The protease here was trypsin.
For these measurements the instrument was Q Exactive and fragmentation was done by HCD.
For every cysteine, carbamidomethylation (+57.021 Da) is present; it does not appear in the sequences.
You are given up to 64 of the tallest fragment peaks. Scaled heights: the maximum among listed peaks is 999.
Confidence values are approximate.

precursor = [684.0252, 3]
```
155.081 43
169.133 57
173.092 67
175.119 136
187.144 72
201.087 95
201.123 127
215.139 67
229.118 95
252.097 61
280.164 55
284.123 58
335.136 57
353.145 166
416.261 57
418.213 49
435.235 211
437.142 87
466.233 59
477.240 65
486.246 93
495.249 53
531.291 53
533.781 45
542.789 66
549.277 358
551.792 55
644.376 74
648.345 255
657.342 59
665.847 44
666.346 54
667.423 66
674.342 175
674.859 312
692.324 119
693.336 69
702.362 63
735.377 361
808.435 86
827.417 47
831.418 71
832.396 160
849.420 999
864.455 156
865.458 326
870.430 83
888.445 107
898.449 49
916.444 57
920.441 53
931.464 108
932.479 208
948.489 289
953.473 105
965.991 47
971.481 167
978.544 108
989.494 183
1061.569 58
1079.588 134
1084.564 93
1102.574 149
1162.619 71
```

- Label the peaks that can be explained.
  a2 at 173.092, y1 at 175.119, int TL-CO at 187.144, b2 at 201.087, int VT at 201.123, int TL at 215.139, y3-NH3 at 418.213, y3 at 435.235, y8-NH3 2+ at 466.233, b9-H2O 2+ at 486.246, b9 2+ at 495.249, y9 2+ at 531.291, b10-H2O 2+ at 542.789, y4 at 549.277, b10 2+ at 551.792, y5 at 648.345, b6 at 692.324, y6 at 735.377, y7-NH3 at 832.396, y7 at 849.420, b8-H2O at 870.430, b8 at 888.445, y8-NH3 at 931.464, y8 at 948.489, b9-H2O at 971.481, b9 at 989.494, y9 at 1061.569, b10-H2O at 1084.564, b10 at 1102.574, y10 at 1162.619

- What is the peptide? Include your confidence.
  EAAEKYPVTLVNSVNPYR - almost certain

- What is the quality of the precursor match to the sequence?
  Since the calculated m/z is 684.0250, the error works out to +0.3 ppm.